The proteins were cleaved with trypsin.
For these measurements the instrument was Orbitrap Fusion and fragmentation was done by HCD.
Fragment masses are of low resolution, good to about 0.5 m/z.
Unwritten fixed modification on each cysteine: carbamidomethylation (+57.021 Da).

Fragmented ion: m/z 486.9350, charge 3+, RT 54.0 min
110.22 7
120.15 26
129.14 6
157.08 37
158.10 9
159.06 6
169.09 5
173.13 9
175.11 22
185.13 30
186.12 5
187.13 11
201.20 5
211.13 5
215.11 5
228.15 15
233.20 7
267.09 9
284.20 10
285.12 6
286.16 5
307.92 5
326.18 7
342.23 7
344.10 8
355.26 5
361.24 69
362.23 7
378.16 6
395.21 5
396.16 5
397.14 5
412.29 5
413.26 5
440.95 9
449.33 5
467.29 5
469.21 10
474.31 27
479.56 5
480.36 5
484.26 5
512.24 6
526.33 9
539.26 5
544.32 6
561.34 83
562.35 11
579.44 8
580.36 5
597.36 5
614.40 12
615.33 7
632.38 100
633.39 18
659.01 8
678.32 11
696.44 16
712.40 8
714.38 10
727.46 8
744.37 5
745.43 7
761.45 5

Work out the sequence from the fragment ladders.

A precursor at m/z 486.9350 with charge 3+ means a neutral mass of 1457.783 Da.

Here is the y series, read from the C-terminus and starting from water plus a proton (19.018):
y1 175.11: +156.09 = R
y? 361.24: +186.13 = a gap consistent with W, or A + D, or E + G, or S + V
y? 474.31: +113.07 = L/I
y? 561.34: +87.03 = S
y? 632.38: +71.04 = A
y? 745.43: +113.05 = L/I
Last y ion to whole peptide (MH+): 713.36 = a stretch that the mass alone does not identify

b series, reading in from the N-terminus, initial value a proton (1.007):
b2 185.13: +184.12 = a gap consistent with A + L/I, or P + S
b3 284.20: +99.07 = V
b4 412.29: +128.09 = K/Q
b5 469.21: +56.92 = G
b6 526.33: +57.12 = G
b8 714.38: +188.05 = a gap consistent with G + M, or S + T

These singly charged ions give only part of the sequence: {184.12}V(K/Q)GG{188.05}LASL{186.13}R. Leu and Ile weigh the same, so both are written L.

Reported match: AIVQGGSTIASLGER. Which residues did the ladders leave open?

AI accounts for the 184.12 gap (calc. 184.121).
ST accounts for the 188.05 gap (calc. 188.080).
GE accounts for the 186.13 gap (calc. 186.064).
Its calculated mass is 1457.784 Da, and the precursor gives 1457.783.

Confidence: 99%
Fragment ions: [(157.08, "y(1)-18 or a(2)"), (175.11, "y(1)"), (185.13, "b(2)"), (284.20, "b(3)"), (361.24, "y(3)"), (362.23, "y(3) iso1"), (395.21, "b(4)-17"), (412.29, "b(4)"), (440.95, "b(10)-18(2+)"), (467.29, "y(9)(2+)"), (469.21, "b(5)"), (474.31, "y(4)"), (526.33, "b(6)"), (544.32, "y(5)-17"), (561.34, "y(5)"), (562.35, "y(5) iso1"), (614.40, "y(6)-18"), (632.38, "y(6)"), (633.39, "y(6) iso1"), (714.38, "b(8)"), (727.46, "y(7)-18"), (745.43, "y(7)")]